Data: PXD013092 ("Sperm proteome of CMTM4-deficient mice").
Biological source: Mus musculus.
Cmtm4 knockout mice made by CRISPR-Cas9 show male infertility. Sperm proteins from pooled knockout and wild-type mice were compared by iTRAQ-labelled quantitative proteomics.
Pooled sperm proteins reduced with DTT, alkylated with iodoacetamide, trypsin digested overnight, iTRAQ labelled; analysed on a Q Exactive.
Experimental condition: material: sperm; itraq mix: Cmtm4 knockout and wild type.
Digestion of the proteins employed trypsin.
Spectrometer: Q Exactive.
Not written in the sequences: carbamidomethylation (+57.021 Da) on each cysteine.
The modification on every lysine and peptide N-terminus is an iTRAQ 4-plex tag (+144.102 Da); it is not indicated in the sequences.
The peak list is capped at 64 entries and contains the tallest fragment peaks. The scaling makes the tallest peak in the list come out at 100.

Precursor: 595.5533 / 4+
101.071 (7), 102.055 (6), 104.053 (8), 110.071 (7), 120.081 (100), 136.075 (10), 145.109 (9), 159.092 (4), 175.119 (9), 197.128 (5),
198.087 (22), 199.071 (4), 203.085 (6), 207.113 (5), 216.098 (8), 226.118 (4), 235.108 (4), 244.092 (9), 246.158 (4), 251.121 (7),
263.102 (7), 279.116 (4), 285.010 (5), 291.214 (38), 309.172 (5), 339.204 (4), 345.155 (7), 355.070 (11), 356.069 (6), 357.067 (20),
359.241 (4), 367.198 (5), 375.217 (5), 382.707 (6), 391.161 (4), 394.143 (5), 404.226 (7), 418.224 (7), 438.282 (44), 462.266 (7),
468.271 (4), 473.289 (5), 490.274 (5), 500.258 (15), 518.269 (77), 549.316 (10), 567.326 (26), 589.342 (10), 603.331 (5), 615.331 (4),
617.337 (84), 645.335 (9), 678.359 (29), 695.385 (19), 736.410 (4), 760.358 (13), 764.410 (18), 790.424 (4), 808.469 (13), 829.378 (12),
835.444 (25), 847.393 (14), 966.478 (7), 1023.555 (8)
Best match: ATSNVFAMFDQSQIQEFK
How sure: high, 99%
PTMs: only the fixed ones | Calculated monoisotopic mass: 2378.1820 Da | Precursor mass error: +0.9 ppm | Share of listed intensity explained: 75% | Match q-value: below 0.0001 | Measured neutral mass: 2378.184 Da
Ions assigned: 291.214 is y1+, 438.282 is y2+, 567.326 is y3+, 695.385 is y4+, 808.469 is y5+, 1023.555 is y7+, 404.226 is b3+, 518.269 is b4+, 617.337 is b5+, 764.410 is b6+, 835.444 is b7+, 966.478 is b8+, 549.316 is y3-H2O+, 678.359 is y4-NH3+, 500.258 is b4-H2O+, 490.274 is a4+, 589.342 is a5+, 736.410 is a6+, 198.087 is int(QS-H2O), 203.085 is int(AM), 216.098 is int(QS), 235.108 is int(FD-CO), 244.092 is int(DQ), 251.121 is int(MF-CO), 263.102 is int(FD), 279.116 is int(MF), 391.161 is int(FDQ), 394.143 is int(MFD), 101.071 is imm Q, 102.055 is imm E, 104.053 is imm M, 120.081 is imm F, 145.109 is whole tag